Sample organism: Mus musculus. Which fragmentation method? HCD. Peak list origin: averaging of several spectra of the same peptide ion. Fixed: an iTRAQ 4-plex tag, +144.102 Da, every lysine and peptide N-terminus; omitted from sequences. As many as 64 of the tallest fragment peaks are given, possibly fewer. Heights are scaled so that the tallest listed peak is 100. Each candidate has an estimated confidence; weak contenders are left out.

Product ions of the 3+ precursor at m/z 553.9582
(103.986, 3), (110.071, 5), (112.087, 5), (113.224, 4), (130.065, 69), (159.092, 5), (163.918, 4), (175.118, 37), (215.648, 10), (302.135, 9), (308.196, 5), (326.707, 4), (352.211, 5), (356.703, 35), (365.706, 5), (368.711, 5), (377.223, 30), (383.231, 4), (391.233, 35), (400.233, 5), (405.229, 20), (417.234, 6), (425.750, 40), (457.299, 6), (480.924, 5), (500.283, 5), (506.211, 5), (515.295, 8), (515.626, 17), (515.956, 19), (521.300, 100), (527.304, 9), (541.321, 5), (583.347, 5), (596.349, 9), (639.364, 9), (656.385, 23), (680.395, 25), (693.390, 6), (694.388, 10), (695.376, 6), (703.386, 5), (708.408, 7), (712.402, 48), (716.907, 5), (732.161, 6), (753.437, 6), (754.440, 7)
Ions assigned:
175.12  y1 +R
215.65  y3++ +VR
656.39  y5 +PE
753.44  y6 +P
377.22  y6++
425.75  y7++ +P
457.30  b3 +VRG
541.32  y4-H2O
639.36  y5-NH3
368.71  y6-NH3++
417.23  y7-NH3++
712.40  b5-H3PO4
356.70  b5-H3PO4++
405.23  b6-H3PO4++
694.39  b11-H3PO4++
521.30  precursor-H3PO4+++
112.09  immonium R-NH3
159.09  immonium W
Proposed peptide: VRGWS[Phospho]PPPEVRR (0.99)
Modifications: phosphorylation on S5; Elemental formula: C68[13C]3H115N23[15N]O20P; Explained intensity: 57%; From protein: Acetyl-coenzyme A synthetase, cytoplasmic (Acss2, Q9QXG4); Residues: 26-37; Order not fixed by the main ion series: V1-G3, W4-S5, P8-E9, V10-R11